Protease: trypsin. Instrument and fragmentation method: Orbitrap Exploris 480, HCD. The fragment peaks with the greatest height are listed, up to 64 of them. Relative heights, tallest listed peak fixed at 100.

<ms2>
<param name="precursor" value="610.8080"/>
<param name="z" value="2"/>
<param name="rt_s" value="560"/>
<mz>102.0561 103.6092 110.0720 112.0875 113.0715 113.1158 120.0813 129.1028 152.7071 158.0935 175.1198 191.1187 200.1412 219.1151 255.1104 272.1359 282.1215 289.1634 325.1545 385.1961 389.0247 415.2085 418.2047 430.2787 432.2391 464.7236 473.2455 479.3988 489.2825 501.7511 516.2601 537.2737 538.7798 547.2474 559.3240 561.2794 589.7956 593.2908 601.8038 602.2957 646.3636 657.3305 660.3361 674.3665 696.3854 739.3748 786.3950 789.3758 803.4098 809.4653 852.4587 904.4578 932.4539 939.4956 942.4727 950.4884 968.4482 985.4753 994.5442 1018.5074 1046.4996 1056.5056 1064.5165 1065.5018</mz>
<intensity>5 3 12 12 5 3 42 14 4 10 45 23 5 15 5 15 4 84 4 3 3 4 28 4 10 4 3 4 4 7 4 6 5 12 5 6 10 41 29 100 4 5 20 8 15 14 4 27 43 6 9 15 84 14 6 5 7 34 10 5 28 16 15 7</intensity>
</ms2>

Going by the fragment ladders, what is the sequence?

A neutral mass of 1219.601 Da follows from the precursor at m/z 610.8080 with charge 2+.

Start at 19.018 (water plus a proton) and follow the y series from the C-terminus:
y1 175.1198: +156.1020 = R
y2 289.1634: +114.0436 = N
y3 418.2047: +129.0413 = E
y4 547.2474: +129.0427 = E
y5 660.3361: +113.0887 = L/I
y6 789.3758: +129.0397 = E
The whole peptide (MH+) lies 431.23 above the last y ion, matching a gap (residues unknown)

b ions, from the N-terminus, starting at a proton (1.007):
b2 219.1151: +218.1078 = possibly A + F (order not shown)
b4 432.2391: +213.1240 = possibly G + R, or N + V (order not shown)
b5 561.2794: +129.0403 = E
b6 674.3665: +113.0871 = L/I
b7 803.4098: +129.0433 = E
b8 932.4539: +129.0441 = E
b9 1046.4996: +114.0457 = N
What remains between the final b ion and the whole peptide (MH+, less water)? 156.10 = R

Together the steps give <218.1078><213.1240>ELEENR, with each open stretch written as its mass. Mass does not tell L from I, so L stands for either.

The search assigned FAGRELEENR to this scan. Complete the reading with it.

218.1078 = FA (calculated 218.106)
213.1240 = GR (calculated 213.123)
Calculated mass 1219.595 Da; observed 1219.601 Da.

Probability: 0.99
Peaks accounted for: 175.12: y1 | 289.16: y2 | 418.20: y3 | 547.25: y4 | 660.34: y5 | 789.38: y6 | 473.25: y7(2+) | 501.75: y8(2+) | 537.27: y9(2+) | 219.12: b2 | 432.24: b4 | 561.28: b5 | 674.37: b6 | 803.41: b7 | 932.45: b8 | 1046.50: b9 | 158.09: y1-17 | 272.14: y2-17 | 464.72: y7-17(2+) | 985.48: y8-17 | 1056.51: y9-17 | 415.21: b4-17 | 657.33: b6-17 | 786.40: b7-17 | 191.12: a2 | 904.46: a8 | 1018.51: a9 | 601.80: p-18(2+) | 602.30: p-17(2+) | 102.06: immonium E | 112.09: immonium R-17 | 120.08: immonium F
Likely interfering peptide: QVNAIHEGVVR (2+), giving 430.28: y4 | 559.32: y5 | 696.39: y6 | 809.47: y7 | 994.54: y9